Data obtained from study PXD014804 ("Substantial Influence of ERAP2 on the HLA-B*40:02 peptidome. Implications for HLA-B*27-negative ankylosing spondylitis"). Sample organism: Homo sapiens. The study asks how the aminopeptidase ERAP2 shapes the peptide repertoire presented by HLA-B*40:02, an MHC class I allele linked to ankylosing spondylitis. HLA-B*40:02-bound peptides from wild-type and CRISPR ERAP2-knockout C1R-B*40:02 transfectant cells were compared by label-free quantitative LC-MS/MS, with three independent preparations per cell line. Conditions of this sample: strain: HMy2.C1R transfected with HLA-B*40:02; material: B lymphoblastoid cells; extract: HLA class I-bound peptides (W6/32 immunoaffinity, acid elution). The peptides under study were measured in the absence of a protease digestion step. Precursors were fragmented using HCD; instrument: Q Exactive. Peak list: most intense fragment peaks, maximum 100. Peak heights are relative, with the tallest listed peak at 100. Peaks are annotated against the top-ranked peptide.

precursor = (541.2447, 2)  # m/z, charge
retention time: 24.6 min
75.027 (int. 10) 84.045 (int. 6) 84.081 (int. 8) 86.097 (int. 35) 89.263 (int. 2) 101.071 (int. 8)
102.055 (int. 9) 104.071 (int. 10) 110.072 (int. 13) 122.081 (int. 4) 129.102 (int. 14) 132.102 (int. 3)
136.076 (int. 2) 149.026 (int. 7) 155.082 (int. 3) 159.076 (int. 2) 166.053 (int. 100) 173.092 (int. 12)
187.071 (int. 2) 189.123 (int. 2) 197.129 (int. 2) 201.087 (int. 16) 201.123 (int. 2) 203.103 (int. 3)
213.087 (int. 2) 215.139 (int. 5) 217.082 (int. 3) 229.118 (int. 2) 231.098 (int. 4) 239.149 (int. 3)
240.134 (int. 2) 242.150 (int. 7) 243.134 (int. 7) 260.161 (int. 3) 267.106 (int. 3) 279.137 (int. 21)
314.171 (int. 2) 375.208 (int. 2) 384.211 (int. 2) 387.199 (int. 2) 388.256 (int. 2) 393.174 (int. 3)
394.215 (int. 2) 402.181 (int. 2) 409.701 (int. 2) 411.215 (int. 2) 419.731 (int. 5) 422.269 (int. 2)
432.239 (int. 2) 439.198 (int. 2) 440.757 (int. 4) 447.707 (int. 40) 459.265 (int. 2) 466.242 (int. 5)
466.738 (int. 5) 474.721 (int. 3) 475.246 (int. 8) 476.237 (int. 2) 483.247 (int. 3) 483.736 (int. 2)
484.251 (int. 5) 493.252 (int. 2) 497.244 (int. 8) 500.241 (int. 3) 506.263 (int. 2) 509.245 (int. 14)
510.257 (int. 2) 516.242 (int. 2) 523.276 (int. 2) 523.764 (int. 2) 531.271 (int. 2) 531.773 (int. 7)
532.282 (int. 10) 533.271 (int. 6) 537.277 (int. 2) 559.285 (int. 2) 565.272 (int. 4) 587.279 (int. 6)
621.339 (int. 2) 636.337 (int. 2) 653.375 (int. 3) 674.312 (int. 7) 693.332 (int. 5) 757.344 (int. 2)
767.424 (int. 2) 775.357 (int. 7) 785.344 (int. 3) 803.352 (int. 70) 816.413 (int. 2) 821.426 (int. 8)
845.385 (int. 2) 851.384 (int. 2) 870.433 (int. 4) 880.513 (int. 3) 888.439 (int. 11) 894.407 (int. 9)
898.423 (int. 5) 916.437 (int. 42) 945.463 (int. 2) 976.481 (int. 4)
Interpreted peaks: 84.05 (imm E-H2O), 86.10 (imm L/I), 102.06 (imm E), 159.08 (int. AS), 166.05 (y1), 203.10 (a2), 213.09 (b2-H2O), 215.14 (y2-CH4SO), 217.08 (int. SE), 231.10 (b2), 243.13 (int. EI), 279.14 (y2), 387.20 (b3), 393.17 (b7-H2O^2+), 402.18 (b7^2+), 509.25 (precursor-CH4SO^2+), 516.24 (b4), 559.29 (a5), 587.28 (b5), 674.31 (b6), 775.36 (a7), 785.34 (b7-H2O), 803.35 (b7), 851.38 (y7), 888.44 (a8), 898.42 (b8-H2O), 916.44 (b8)
Top hit: TEREASEIM[Oxidation] (confidence 0.99)
Modified residues: oxidation on M9
Chemical formula: C42H72N12O19S
Precursor error: -0.8 ppm
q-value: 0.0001
From protein: MAP kinase-activated protein kinase 2 (MAPKAPK2, P49137)
Probable second peptide in the scan: AELNHQKQL/2 at m/z 540.79, with 132.10 (y1), 201.09 (b2), 260.16 (y2), 314.17 (b3), 388.26 (y3), 565.27 (b5), 653.38 (y5), 693.33 (b6), 821.43 (b7)